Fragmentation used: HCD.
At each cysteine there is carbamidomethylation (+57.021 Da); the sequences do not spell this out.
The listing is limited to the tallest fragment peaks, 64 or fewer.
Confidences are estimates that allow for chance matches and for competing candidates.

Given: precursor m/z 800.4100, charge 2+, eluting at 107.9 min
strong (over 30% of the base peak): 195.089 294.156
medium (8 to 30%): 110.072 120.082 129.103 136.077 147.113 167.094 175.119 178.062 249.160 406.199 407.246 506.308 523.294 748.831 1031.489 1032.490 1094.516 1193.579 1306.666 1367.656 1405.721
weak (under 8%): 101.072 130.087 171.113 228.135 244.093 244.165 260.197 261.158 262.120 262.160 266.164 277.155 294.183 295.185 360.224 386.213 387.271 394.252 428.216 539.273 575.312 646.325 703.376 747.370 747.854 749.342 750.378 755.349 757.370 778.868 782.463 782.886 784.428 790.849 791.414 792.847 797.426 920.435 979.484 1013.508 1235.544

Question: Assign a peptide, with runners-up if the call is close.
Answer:
  (+43.01)-HIIVDEFQNTNVK 0.99

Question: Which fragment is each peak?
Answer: {"immonium Q": 101.072, "immonium H": 110.072, "immonium F": 120.082, "y1-H2O": 129.103, "y1-NH3": 130.087, "y1": 147.113, "a2": 266.164, "b2": 294.156, "y3": 360.224, "b3": 407.246, "b4": 506.308, "y5": 575.312, "y6": 703.376, "b6": 750.378, "parent-H2O^2+": 791.414, "y8": 979.484, "y9": 1094.516, "y10": 1193.579, "y11": 1306.666}

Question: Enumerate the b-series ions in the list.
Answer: b2, b3, b4 and b6.

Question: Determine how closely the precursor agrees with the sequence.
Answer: Calc. m/z 800.4099, error +0.1 ppm.

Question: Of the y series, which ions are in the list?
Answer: y1, y3, y5, y6, y8, y9, y10 and y11.